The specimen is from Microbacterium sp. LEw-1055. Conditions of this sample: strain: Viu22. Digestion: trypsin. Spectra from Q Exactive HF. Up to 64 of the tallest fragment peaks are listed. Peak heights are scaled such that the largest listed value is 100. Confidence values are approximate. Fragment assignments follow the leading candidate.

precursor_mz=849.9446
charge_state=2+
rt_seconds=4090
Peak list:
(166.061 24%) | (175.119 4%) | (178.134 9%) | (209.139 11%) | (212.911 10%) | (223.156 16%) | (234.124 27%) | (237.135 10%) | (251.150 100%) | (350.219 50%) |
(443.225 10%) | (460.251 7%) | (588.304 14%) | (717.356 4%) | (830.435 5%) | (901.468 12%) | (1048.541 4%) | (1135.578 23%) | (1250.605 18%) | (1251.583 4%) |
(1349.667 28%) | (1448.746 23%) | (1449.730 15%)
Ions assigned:
mz,ion
251.15,b(2)
350.22,b(3)
1349.67,y(13)
1135.58,y(11)
1448.75,y(14)
1250.61,y(12)
223.16,a(2)
588.30,y(6)
901.47,y(9)
209.14,internal HV-CO
237.14,internal HV
443.23,y(4)-NH3
460.25,y(4)
830.44,y(8)
1048.54,y(10)
717.36,y(7)
175.12,y(1)
Ranked matches:
1. LHVVDSFAIEGAPSTR (99%)
Modifications: none; Elemental formula: C75H119N21O24; Calculated monoisotopic mass: 1697.8737 Da; Error: +0.6 ppm; Intensity explained: 79%; Bonds covered: 11 of 15; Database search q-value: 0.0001; Precursor neutral mass: 1697.875 Da